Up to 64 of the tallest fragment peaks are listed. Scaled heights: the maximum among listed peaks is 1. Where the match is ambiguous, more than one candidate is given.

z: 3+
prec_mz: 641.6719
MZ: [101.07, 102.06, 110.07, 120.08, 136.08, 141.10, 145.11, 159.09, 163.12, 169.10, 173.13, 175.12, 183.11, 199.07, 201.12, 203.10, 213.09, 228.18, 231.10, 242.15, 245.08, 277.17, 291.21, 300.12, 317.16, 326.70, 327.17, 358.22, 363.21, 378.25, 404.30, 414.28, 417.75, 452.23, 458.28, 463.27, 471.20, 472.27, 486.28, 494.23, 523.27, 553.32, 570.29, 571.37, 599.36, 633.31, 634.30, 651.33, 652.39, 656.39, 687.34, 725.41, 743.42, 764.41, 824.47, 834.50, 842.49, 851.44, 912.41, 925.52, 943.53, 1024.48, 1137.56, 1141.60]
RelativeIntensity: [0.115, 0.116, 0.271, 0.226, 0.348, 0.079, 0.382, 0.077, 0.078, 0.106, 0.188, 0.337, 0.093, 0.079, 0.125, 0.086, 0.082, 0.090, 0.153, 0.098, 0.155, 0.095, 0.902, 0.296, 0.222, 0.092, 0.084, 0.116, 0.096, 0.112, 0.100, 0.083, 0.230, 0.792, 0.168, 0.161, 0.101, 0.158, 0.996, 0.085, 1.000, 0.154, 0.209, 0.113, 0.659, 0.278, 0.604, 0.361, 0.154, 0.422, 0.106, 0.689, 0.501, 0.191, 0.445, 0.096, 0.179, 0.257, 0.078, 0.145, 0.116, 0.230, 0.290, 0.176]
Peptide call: unidentified
Neutral mass: 1921.994 Da

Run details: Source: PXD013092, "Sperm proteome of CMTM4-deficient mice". The material is from Mus musculus. Experimental condition: material: sperm; itraq mix: Cmtm4 knockout and wild type. enzyme=trypsin. Acquired on Q Exactive.